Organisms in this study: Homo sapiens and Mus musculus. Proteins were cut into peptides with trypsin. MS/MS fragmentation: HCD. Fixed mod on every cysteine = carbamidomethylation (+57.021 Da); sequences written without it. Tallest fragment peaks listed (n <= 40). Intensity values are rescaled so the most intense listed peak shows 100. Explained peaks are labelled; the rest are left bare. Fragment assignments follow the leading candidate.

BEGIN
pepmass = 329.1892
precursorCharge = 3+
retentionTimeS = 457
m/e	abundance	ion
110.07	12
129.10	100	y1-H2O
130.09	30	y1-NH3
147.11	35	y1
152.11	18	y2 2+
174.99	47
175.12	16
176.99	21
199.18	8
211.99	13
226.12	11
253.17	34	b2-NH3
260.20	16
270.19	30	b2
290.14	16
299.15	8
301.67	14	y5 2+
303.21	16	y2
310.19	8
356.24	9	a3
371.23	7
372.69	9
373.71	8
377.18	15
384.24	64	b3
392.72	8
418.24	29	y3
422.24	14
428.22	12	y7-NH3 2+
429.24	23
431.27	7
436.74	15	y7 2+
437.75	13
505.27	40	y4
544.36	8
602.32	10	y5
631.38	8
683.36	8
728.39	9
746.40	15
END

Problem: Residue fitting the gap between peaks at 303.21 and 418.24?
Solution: A gap of 115.03 fits aspartate (D), residue mass 115.03.

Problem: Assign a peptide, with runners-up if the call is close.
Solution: LRNPSDRK
How sure: 0.99

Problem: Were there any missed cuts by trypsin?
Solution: Yes: after R2 and R7 (2 in all).